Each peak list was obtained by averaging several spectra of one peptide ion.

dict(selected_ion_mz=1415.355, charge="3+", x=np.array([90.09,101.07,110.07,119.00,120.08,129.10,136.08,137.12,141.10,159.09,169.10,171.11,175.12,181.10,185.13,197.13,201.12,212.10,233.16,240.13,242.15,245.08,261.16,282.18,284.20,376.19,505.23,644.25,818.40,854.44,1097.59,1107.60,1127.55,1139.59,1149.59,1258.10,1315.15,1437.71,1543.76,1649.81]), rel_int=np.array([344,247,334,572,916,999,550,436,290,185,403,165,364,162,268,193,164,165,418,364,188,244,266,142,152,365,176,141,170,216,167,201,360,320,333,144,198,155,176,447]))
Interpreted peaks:
ion	m/z
y1 +R	175.12
y21++	1127.55
y23++ +NF	1258.10
y26++ +FVL	1437.71
y28++ +PD	1543.76
y30++ +PN[Deamidated]	1649.81
b2 +FL	261.16
b3 +D	376.19
b4 +E	505.23
b7 +KGQ	818.40
a2	233.16
imm(Q)	101.07
imm(F)	120.08
imm(Y)	136.08
Proposed peptides: {"FLDEKGQQPN[Deamidated]PDFVLNFPQYQGASILLARENFGCGSSR": "85%", "other": "15%"}
Modifications: deamidation on N10 | Formula: C189H283N51O59S | Intensity explained: 39% | Bonds covered: 10 of 37 | Protein: 3-isopropylmalate dehydratase small subunit (leuD, P30126) | Protein positions: 49-86

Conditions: The sample is from Escherichia coli. MS2 fragmentation method: HCD.